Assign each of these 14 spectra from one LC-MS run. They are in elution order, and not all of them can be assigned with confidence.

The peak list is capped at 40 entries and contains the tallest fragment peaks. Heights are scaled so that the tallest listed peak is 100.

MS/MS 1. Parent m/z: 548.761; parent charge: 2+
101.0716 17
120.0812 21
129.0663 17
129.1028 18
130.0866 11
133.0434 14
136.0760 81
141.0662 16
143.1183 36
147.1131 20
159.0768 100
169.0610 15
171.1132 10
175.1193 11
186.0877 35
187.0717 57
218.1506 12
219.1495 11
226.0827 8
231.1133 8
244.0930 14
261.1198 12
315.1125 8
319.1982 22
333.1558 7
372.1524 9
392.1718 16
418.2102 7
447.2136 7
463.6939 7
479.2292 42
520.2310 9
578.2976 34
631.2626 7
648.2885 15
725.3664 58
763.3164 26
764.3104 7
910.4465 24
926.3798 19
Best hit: DAGQFVC[Carbamidomethyl]TAK
ID confidence: 99%
Modified residues: carbamidomethylation on C7
Elemental formula: C46H73N13O16S
Labelled peaks: 147.1131: y(1) | 218.1506: y(2) | 319.1982: y(3) | 479.2292: y(4) | 578.2976: y(5) | 725.3664: y(6) | 910.4465: y(8) | 187.0717: b(2) | 244.0930: b(3) | 372.1524: b(4) | 129.1028: y(1)-H2O | 130.0866: y(1)-NH3 | 418.2102: y(7)-H2O(2+) | 447.2136: y(8)-NH3(2+) | 169.0610: b(2)-H2O | 226.0827: b(3)-H2O | 159.0768: a(2) | 129.0663: int. AG | 186.0877: int. GQ | 333.1558: int. GQF | 101.0716: Q immonium | 120.0812: F immonium | 133.0434: C(cam) immonium
Looks chimeric with: GLYDQQGC[Carbamidomethyl]R, charge 2, m/z 548.75; its peaks: 171.1132: b(2) | 175.1193: y(1) | 392.1718: y(3) | 520.2310: y(4) | 648.2885: y(5) | 763.3164: y(6) | 926.3798: y(7)

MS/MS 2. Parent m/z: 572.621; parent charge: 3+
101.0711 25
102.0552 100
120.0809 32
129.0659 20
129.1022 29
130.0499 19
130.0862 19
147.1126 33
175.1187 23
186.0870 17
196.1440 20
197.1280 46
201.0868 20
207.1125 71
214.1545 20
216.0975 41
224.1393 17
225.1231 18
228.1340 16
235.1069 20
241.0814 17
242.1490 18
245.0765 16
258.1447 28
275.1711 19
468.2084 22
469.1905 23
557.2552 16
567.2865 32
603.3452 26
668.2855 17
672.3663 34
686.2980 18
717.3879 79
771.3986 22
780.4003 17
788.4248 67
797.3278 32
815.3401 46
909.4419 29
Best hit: QLEDAEELANTNLQK
ID confidence: 99%
Modified residues: none
Elemental formula: C71H118N20O29
Labelled peaks: 147.1126: y(1) | 275.1711: y(2) | 603.3452: y(5) | 717.3879: y(6) | 788.4248: y(7) | 242.1490: b(2) | 557.2552: b(5) | 686.2980: b(6) | 815.3401: b(7) | 129.1022: y(1)-H2O | 130.0862: y(1)-NH3 | 258.1447: y(2)-NH3 | 771.3986: y(7)-NH3 | 224.1393: b(2)-H2O | 225.1231: b(2)-NH3 | 468.2084: b(4)-H2O | 469.1905: b(4)-NH3 | 668.2855: b(6)-H2O | 797.3278: b(7)-H2O | 101.0711: a(1) | 214.1545: a(2) | 186.0870: int. AN | 201.0868: int. AE | 216.0975: int. NT | 228.1340: int. NL | 245.0765: int. ED | 102.0552: E immonium

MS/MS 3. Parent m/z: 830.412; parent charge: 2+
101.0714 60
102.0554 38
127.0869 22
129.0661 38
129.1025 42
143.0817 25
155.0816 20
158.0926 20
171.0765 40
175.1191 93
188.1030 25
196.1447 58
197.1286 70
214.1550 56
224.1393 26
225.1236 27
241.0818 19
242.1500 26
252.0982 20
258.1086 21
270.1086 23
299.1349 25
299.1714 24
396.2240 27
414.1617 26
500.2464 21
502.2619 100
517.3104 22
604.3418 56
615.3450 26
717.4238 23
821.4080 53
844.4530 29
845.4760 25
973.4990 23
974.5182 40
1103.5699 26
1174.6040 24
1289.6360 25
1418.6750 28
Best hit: QLEDAEEQISTLQR
ID confidence: 99%
Modified residues: none
Elemental formula: C68H114N20O28
Labelled peaks: 175.1191: y(1) | 517.3104: y(4) | 604.3418: y(5) | 717.4238: y(6) | 845.4760: y(7) | 974.5182: y(8) | 1103.5699: y(9) | 1174.6040: y(10) | 1289.6360: y(11) | 1418.6750: y(12) | 242.1500: b(2) | 158.0926: y(1)-NH3 | 224.1393: b(2)-H2O | 225.1236: b(2)-NH3 | 101.0714: a(1) | 214.1550: a(2) | 821.4080: p-H2O(2+) | 258.1086: int. EQ | 102.0554: E immonium

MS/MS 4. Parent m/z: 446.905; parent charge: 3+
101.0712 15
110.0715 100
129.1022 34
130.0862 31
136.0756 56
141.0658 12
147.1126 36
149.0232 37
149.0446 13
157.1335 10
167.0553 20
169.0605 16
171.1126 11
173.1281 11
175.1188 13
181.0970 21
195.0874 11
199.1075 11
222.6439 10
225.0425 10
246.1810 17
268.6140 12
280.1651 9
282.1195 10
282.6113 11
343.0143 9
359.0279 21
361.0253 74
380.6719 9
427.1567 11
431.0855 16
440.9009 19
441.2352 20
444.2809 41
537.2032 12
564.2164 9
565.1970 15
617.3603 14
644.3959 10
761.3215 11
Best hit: QGDSGHITVPTVK
ID confidence: 90%
Modified residues: none
Elemental formula: C57H95N17O20
Labelled peaks: 147.1126: y(1) | 246.1810: y(2) | 444.2809: y(4) | 222.6439: y(4)(2+) | 644.3959: y(6) | 129.1022: y(1)-H2O | 130.0862: y(1)-NH3 | 169.0605: b(2)-NH3 | 427.1567: b(5)-H2O | 564.2164: b(6)-H2O | 565.1970: b(6)-NH3 | 282.6113: b(6)-H2O(2+) | 101.0712: a(1) | 440.9009: p-H2O(3+) | 171.1126: int. PT-CO | 181.0970: int. PT-H2O | 195.0874: int. GH | 199.1075: int. PT | 282.1195: int. SGH | 110.0715: H immonium | 441.2352: p-H2O(3+) M+1

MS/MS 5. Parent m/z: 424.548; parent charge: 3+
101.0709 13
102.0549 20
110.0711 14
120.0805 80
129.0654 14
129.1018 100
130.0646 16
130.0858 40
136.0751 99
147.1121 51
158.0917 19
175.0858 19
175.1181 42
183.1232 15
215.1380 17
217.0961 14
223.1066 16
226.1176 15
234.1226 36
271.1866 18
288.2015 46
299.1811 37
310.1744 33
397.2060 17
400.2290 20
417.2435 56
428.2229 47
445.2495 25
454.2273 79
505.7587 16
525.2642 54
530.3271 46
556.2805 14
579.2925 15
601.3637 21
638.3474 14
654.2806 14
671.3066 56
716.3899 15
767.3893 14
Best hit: NFDKELAGSYK
ID confidence: 99%
Modified residues: none
Elemental formula: C57H86N14O19
Labelled peaks: 147.1121: y(1) | 310.1744: y(2) | 397.2060: y(3) | 454.2273: y(4) | 525.2642: y(5) | 638.3474: y(6) | 767.3893: y(7) | 505.7587: y(9)(2+) | 579.2925: y(10)(2+) | 129.1018: y(1)-H2O | 130.0858: y(1)-NH3 | 234.1226: a(2) | 101.0709: int. AG-CO | 129.0654: int. AG | 102.0549: E immonium | 120.0805: F immonium | 136.0751: Y immonium
Looks chimeric with: RAAEQDAIELR, charge 3, m/z 424.56; its peaks: 175.1181: y(1) | 288.2015: y(2) | 299.1811: b(3) | 417.2435: y(3) | 428.2229: b(4) | 530.3271: y(4) | 556.2805: b(5) | 601.3637: y(5) | 671.3066: b(6) | 716.3899: y(6)

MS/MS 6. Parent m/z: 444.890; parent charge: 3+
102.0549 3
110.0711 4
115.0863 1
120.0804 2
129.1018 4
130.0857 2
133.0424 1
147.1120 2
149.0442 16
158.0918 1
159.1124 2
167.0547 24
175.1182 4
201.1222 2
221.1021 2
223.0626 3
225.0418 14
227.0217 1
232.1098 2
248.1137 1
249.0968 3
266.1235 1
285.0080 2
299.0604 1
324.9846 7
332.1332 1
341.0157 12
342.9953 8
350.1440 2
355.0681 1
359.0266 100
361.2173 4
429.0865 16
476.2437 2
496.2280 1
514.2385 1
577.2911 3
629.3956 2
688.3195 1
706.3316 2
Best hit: QHTFIETDSVR
ID confidence: 90%
Modified residues: none
Elemental formula: C57H89N17O20
Labelled peaks: 175.1182: y(1) | 361.2173: y(3) | 476.2437: y(4) | 577.2911: y(5) | 706.3316: y(6) | 266.1235: b(2) | 514.2385: b(4) | 158.0918: y(1)-NH3 | 688.3195: y(6)-H2O | 248.1137: b(2)-H2O | 249.0968: b(2)-NH3 | 350.1440: b(3)-NH3 | 496.2280: b(4)-H2O | 102.0549: E immonium | 110.0711: H immonium | 120.0804: F immonium

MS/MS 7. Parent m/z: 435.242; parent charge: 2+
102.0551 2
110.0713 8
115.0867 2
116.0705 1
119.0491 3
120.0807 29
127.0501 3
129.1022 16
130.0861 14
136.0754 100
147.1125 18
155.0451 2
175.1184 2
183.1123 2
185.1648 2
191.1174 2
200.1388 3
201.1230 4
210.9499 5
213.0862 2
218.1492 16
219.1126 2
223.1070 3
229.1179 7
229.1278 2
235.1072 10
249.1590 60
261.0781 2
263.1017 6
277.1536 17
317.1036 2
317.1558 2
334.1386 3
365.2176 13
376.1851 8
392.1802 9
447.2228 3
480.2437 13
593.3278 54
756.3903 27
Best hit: LYLDFAK
ID confidence: 99%
Modified residues: none
Elemental formula: C43H64N8O11
Labelled peaks: 147.1125: y(1) | 218.1492: y(2) | 365.2176: y(3) | 480.2437: y(4) | 593.3278: y(5) | 756.3903: y(6) | 277.1536: b(2) | 129.1022: y(1)-H2O | 130.0861: y(1)-NH3 | 200.1388: y(2)-H2O | 201.1230: y(2)-NH3 | 249.1590: a(2) | 191.1174: int. FA-CO | 219.1126: int. FA | 229.1179: int. LD | 235.1072: int. DF-CO | 263.1017: int. DF | 334.1386: int. DFA | 376.1851: int. LDF | 392.1802: int. YLD | 447.2228: int. LDFA | 120.0807: F immonium | 136.0754: Y immonium

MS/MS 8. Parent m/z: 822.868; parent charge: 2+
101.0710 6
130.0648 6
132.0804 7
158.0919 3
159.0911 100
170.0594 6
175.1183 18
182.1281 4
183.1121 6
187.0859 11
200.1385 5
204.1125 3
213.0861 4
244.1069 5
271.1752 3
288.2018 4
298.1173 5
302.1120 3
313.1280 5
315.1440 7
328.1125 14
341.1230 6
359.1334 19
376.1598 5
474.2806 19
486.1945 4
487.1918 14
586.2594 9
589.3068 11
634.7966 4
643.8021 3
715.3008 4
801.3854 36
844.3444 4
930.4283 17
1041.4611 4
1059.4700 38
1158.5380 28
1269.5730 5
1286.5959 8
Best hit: DGWQVEEPDDWLR
ID confidence: 99%
Modified residues: none
Elemental formula: C73H101N19O25
Labelled peaks: 175.1183: y(1) | 288.2018: y(2) | 474.2806: y(3) | 589.3068: y(4) | 801.3854: y(6) | 930.4283: y(7) | 1059.4700: y(8) | 1158.5380: y(9) | 1286.5959: y(10) | 643.8021: y(10)(2+) | 359.1334: b(3) | 487.1918: b(4) | 586.2594: b(5) | 715.3008: b(6) | 844.3444: b(7) | 158.0919: y(1)-NH3 | 271.1752: y(2)-NH3 | 1041.4611: y(8)-H2O | 1269.5730: y(10)-NH3 | 634.7966: y(10)-H2O(2+) | 341.1230: b(3)-H2O | 213.0861: int. PD | 244.1069: int. GW | 302.1120: int. DW | 315.1440: int. WQ | 328.1125: int. PDD | 101.0710: Q immonium | 159.0911: W immonium

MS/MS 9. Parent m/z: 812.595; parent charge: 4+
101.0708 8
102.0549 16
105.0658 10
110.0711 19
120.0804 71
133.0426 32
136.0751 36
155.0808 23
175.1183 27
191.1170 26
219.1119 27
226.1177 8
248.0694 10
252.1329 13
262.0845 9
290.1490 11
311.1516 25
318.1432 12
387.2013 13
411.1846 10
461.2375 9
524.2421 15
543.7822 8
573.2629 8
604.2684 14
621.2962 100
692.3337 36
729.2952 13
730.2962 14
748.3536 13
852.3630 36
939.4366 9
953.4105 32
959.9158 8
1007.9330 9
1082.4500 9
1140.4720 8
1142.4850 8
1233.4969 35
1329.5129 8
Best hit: FALEVEHC[Carbamidomethyl]SC[Carbamidomethyl]PPGYTGLSC[Carbamidomethyl]ETC[Carbamidomethyl]APGYER
ID confidence: 90%
Modified residues: carbamidomethylation on C8, carbamidomethylation on C10, carbamidomethylation on C19 and carbamidomethylation on C22
Elemental formula: C137H203N37O47S4
Labelled peaks: 175.1183: y(1) | 524.2421: y(4) | 621.2962: y(5) | 311.1516: y(5)(2+) | 692.3337: y(6) | 852.3630: y(7) | 953.4105: y(8) | 1082.4500: y(9) | 1329.5129: y(11) | 1007.9330: y(18)(2+) | 219.1119: b(2) | 461.2375: b(4) | 1233.4969: b(10) | 959.9158: b(17)(2+) | 604.2684: y(5)-NH3 | 191.1170: a(2) | 155.0808: int. PG | 226.1177: int. APG | 248.0694: int. C[Carbamidomethyl]S | 252.1329: int. PPG | 262.0845: int. TC[Carbamidomethyl] | 318.1432: int. PGY | 573.2629: int. PPGYTG | 102.0549: E immonium | 110.0711: H immonium | 120.0804: F immonium | 133.0426: C(cam) immonium | 136.0751: Y immonium

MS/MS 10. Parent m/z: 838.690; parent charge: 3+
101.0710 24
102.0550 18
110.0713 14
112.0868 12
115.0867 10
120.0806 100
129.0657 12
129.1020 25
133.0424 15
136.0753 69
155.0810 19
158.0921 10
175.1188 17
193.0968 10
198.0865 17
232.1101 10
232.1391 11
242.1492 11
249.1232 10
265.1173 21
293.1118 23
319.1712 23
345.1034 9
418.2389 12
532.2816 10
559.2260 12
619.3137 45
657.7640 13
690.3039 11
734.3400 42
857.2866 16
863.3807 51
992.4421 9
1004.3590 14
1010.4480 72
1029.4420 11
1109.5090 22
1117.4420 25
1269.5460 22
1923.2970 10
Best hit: YEGYDNDFIQC[Carbamidomethyl]VFEDSNVSGR
ID confidence: 99%
Modified residues: carbamidomethylation on C11
Elemental formula: C108H152N28O40S
Labelled peaks: 175.1188: y(1) | 232.1391: y(2) | 319.1712: y(3) | 418.2389: y(4) | 532.2816: y(5) | 619.3137: y(6) | 734.3400: y(7) | 863.3807: y(8) | 1010.4480: y(9) | 1109.5090: y(10) | 1269.5460: y(11) | 293.1118: b(2) | 857.2866: b(7) | 1004.3590: b(8) | 1117.4420: b(9) | 158.0921: y(1)-NH3 | 992.4421: y(9)-H2O | 690.3039: y(12)-H2O(2+) | 265.1173: a(2) | 242.1492: int. IQ | 345.1034: int. DND | 101.0710: Q immonium | 102.0550: E immonium | 112.0868: R-NH3 immonium | 120.0806: F immonium | 133.0424: C(cam) immonium | 136.0753: Y immonium

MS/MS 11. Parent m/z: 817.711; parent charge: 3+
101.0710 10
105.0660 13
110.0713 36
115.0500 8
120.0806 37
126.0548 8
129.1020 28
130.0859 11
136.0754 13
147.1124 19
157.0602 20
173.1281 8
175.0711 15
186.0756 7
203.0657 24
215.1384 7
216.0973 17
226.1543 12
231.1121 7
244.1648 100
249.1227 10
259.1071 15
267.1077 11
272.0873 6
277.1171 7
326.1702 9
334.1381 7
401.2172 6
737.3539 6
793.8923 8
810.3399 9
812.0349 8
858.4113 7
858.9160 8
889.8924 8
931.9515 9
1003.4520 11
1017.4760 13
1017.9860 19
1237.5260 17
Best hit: SDSQGNFELSGYIHEMSPIDPK
ID confidence: 90%
Modified residues: none
Elemental formula: C106H159N27O38S
Labelled peaks: 147.1124: y(1) | 244.1648: y(2) | 737.3539: y(13)(2+) | 793.8923: y(14)(2+) | 858.4113: y(15)(2+) | 931.9515: y(16)(2+) | 1017.4760: y(18)(2+) | 203.0657: b(2) | 129.1020: y(1)-H2O | 130.0859: y(1)-NH3 | 226.1543: y(2)-H2O | 272.0873: b(3)-H2O | 175.0711: a(2) | 812.0349: p-NH3(3+) | 216.0973: int. SQ | 249.1227: int. FE-CO | 259.1071: int. FE-H2O | 267.1077: int. HE | 277.1171: int. FE | 326.1702: int. PID | 101.0710: Q immonium | 110.0713: H immonium | 120.0806: F immonium | 136.0754: Y immonium | 858.9160: y(15)(2+) M+1 | 1017.9860: y(18)(2+) M+1

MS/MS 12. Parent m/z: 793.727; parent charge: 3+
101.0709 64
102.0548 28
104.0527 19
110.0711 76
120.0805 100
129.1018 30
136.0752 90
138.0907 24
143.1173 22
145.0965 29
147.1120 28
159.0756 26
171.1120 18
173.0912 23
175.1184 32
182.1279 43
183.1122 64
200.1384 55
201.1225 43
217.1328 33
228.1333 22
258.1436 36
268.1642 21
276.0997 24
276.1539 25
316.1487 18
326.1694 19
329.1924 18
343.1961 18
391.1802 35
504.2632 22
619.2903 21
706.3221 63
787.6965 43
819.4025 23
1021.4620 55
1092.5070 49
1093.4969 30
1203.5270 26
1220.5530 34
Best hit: ATLGLESLM[Oxidation]QVQASDISDIDEK
ID confidence: 99%
Modified residues: oxidation on M9
Elemental formula: C99H167N25O40S
Labelled peaks: 147.1120: y(1) | 276.1539: y(2) | 391.1802: y(3) | 504.2632: y(4) | 619.2903: y(5) | 706.3221: y(6) | 819.4025: y(7) | 1021.4620: y(9) | 1092.5070: y(10) | 1220.5530: y(11) | 173.0912: b(2) | 343.1961: b(4) | 129.1018: y(1)-H2O | 258.1436: y(2)-H2O | 1203.5270: y(11)-NH3 | 268.1642: b(3)-H2O | 145.0965: a(2) | 316.1487: int. SDI | 101.0709: Q immonium | 102.0548: E immonium | 104.0527: M immonium

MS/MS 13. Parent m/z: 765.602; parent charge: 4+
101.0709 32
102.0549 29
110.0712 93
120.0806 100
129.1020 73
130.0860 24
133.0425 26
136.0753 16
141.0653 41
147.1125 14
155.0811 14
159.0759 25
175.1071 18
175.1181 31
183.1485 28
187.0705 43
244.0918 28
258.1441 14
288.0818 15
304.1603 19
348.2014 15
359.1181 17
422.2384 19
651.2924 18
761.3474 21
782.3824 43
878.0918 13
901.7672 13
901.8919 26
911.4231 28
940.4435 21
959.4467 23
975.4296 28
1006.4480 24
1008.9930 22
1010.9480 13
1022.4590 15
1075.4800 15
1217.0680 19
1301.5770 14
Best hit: TTNFEIHFYDHTQSVEAQESFC[Carbamidomethyl]LQK
ID confidence: 60%
Labelled peaks: 147.1125: y(1) | 782.3824: y(6) | 911.4231: y(7) | 975.4296: b(16)(2+) | 1010.9480: b(17)(2+) | 129.1020: y(1)-H2O | 130.0860: y(1)-NH3 | 258.1441: y(2)-NH3 | 1022.4590: y(8)-NH3 | 175.1071: a(2) | 101.0709: Q immonium | 102.0549: E immonium | 110.0712: H immonium | 120.0806: F immonium | 133.0425: C(cam) immonium | 136.0753: Y immonium

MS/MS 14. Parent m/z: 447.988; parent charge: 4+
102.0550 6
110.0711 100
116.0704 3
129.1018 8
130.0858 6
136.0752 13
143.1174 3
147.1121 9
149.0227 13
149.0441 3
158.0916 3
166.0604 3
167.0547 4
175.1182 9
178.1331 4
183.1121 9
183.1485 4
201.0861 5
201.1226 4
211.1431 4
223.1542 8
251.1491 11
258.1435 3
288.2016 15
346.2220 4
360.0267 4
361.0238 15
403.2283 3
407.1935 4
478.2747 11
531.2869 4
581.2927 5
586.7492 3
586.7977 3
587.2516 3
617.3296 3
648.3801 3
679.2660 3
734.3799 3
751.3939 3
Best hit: LSTHPLLHSADPIMEK
ID confidence: 90%
Modified residues: none
Elemental formula: C79H129N21O24S
Labelled peaks: 147.1121: y(1) | 407.1935: y(3) | 617.3296: y(5) | 201.1226: b(2) | 586.7977: b(11)(2+) | 129.1018: y(1)-H2O | 130.0858: y(1)-NH3 | 258.1435: y(2)-H2O | 183.1121: b(2)-H2O | 183.1485: int. PL-CO | 211.1431: int. PL | 223.1542: int. LH-CO | 251.1491: int. LH | 102.0550: E immonium | 110.0711: H immonium

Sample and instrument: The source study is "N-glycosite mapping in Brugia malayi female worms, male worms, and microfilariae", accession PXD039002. Species of origin: Brugia malayi. Protease for the digest: trypsin. What were the spectra measured on? Q Exactive.